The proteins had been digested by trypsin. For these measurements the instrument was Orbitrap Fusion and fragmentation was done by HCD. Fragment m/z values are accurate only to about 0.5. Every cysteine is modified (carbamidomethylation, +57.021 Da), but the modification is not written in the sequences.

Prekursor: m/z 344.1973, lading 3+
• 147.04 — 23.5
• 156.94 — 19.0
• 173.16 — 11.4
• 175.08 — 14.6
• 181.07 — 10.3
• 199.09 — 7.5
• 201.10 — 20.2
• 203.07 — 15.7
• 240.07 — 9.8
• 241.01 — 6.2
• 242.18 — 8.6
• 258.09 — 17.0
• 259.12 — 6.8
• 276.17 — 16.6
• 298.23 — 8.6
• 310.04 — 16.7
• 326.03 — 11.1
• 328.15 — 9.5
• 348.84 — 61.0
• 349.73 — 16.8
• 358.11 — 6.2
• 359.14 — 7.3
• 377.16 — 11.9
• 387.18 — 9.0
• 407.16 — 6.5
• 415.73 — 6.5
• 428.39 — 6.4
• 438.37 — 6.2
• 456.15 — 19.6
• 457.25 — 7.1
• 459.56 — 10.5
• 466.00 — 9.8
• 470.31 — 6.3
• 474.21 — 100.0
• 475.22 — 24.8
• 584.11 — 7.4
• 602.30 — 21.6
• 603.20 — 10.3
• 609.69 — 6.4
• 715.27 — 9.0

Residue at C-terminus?
K (lysine).

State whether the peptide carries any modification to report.
Nope.

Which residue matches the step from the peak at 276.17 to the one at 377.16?
gap=100.99; residue=threonine (T); residue mass=101.05

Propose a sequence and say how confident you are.
LSDIKPTEK
P(correct): 99%

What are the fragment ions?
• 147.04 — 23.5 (y1)
• 156.94 — 19.0 (unknown)
• 173.16 — 11.4 (a2)
• 175.08 — 14.6 (unknown)
• 181.07 — 10.3 (unknown)
• 199.09 — 7.5 (unknown)
• 201.10 — 20.2 (b2)
• 203.07 — 15.7 (unknown)
• 240.07 — 9.8 (unknown)
• 241.01 — 6.2 (unknown)
• 242.18 — 8.6 (unknown)
• 258.09 — 17.0 (y2-H2O)
• 259.12 — 6.8 (unknown)
• 276.17 — 16.6 (y2)
• 298.23 — 8.6 (unknown)
• 310.04 — 16.7 (unknown)
• 326.03 — 11.1 (unknown)
• 328.15 — 9.5 (b6++)
• 348.84 — 61.0 (unknown)
• 349.73 — 16.8 (unknown)
• 358.11 — 6.2 (y6++)
• 359.14 — 7.3 (y3-H2O)
• 377.16 — 11.9 (y3)
• 387.18 — 9.0 (unknown)
• 407.16 — 6.5 (unknown)
• 415.73 — 6.5 (y7++)
• 428.39 — 6.4 (unknown)
• 438.37 — 6.2 (unknown)
• 456.15 — 19.6 (unknown)
• 457.25 — 7.1 (unknown)
• 459.56 — 10.5 (unknown)
• 466.00 — 9.8 (unknown)
• 470.31 — 6.3 (unknown)
• 474.21 — 100.0 (y4)
• 475.22 — 24.8 (y4 isotope)
• 584.11 — 7.4 (unknown)
• 602.30 — 21.6 (y5)
• 603.20 — 10.3 (y5 isotope)
• 609.69 — 6.4 (unknown)
• 715.27 — 9.0 (y6)

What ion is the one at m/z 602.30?
Identity of m/z 602.30: y5 - the last 5 residues (KPTEK), charge 1+.

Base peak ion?
m/z 474.21 is labelled y4, which refers to the last 4 residues (PTEK), charge 1+.